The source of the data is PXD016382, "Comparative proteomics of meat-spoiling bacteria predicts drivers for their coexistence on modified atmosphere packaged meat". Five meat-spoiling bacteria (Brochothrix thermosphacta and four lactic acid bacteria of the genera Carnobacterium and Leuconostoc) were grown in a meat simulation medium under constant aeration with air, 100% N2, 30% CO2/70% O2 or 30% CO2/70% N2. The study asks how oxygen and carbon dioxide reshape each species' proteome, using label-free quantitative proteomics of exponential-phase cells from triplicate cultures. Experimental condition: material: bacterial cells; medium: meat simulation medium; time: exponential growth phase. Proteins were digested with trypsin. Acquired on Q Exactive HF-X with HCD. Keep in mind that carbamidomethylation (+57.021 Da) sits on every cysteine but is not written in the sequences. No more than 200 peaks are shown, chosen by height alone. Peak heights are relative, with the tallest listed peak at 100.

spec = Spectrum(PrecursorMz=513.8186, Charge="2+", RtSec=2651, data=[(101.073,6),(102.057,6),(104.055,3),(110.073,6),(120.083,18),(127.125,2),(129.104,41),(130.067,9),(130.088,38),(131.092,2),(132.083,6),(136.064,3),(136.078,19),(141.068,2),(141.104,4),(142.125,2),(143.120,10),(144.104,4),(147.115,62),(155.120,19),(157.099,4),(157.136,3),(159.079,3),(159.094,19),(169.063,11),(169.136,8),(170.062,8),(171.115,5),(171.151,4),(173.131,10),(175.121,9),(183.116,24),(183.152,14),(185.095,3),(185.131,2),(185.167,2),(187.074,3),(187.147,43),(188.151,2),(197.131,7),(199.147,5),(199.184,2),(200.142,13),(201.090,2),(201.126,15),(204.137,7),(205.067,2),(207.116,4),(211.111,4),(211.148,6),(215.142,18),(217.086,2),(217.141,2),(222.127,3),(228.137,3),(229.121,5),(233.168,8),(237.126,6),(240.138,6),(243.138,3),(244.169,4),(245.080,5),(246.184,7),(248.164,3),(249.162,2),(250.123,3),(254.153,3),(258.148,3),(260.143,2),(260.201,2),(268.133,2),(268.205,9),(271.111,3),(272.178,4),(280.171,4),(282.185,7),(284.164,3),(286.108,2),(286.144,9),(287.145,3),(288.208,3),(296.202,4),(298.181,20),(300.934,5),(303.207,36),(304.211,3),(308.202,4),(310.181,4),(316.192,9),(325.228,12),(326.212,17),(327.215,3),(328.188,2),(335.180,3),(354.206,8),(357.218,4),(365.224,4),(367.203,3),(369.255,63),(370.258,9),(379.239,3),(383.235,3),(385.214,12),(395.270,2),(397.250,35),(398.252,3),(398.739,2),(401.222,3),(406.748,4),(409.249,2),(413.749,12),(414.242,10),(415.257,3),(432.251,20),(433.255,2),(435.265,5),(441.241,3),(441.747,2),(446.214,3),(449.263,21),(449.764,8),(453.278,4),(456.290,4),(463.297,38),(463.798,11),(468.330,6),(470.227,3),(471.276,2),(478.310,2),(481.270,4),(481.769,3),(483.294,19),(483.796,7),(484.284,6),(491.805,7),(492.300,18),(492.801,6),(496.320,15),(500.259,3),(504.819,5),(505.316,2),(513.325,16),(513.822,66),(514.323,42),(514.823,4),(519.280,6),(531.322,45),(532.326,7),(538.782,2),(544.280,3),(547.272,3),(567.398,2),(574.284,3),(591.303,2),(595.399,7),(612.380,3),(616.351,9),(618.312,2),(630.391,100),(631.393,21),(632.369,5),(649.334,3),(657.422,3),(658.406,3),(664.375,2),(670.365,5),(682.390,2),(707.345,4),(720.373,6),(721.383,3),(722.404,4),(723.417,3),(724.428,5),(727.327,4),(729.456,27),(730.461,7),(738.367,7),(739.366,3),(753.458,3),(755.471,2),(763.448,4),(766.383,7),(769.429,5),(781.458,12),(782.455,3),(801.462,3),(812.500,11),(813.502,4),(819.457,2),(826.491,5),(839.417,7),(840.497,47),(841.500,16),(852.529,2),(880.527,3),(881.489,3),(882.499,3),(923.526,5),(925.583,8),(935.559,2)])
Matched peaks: 147.115 [y1], 246.184 [y2], 303.207 [y3], 432.251 [y4], 531.322 [y5], 630.391 [y6], 729.456 [y7], 812.500 [y8], 925.583 [y9], 463.297 [y9++], 215.142 [b2], 298.181 [b3], 397.250 [b4], 496.320 [b5], 724.428 [b7], 781.458 [b8], 880.527 [b9], 129.104 [y1-H2O], 130.088 [y1-NH3], 414.242 [y4-H2O], 612.380 [y6-H2O], 197.131 [b2-H2O], 280.171 [b3-H2O], 379.239 [b4-H2O], 478.310 [b5-H2O], 763.448 [b8-H2O], 187.147 [a2], 369.255 [a4], 753.458 [a8], 852.529 [a9], 504.819 [precursor-H2O++], 513.822 [precursor++], 155.120 [int T(-h2o)V-CO], 157.099 [int GV], 159.079 [int EG-CO], 169.063 [int EG-H2O], 171.151 [int VV-CO], 183.116 [int T(-h2o)V], 187.074 [int EG], 199.147 [int VV], 201.126 [int VE-CO], 211.111 [int VE-H2O], 229.121 [int VE], 268.133 [int VEG-H2O], 282.185 [int T(-h2o)VV], 286.144 [int VEG], 296.202 [int IT(-h2o)V], 385.214 [int VVEG], 395.270 [int IT(-h2o)VV], 102.057 [E immonium], 131.092 [y1-NH3 M+1], 188.151 [a2 M+1], 287.145 [int VEG M+1], 304.211 [y3 M+1], 370.258 [a4 M+1], 398.252 [b4 M+1], 433.255 [y4 M+1], 463.798 [y9++ M+1], 514.323 [precursor++ M+1], 514.823 [precursor++ M+2], 532.326 [y5 M+1], 631.393 [y6 M+1], 730.461 [y7 M+1], 782.455 [b8 M+1], 813.502 [y8 M+1]
Sequences that fit: {"TIT(-h2o)VVVEGVK": "highly likely"}
Molecular formula: C47H83N11O14
Calculated monoisotopic mass: 1025.6121 Da
Error: +10.3 ppm
Explained intensity: 57%
Measured neutral mass: 1025.623 Da
Order not shown by the fragments: none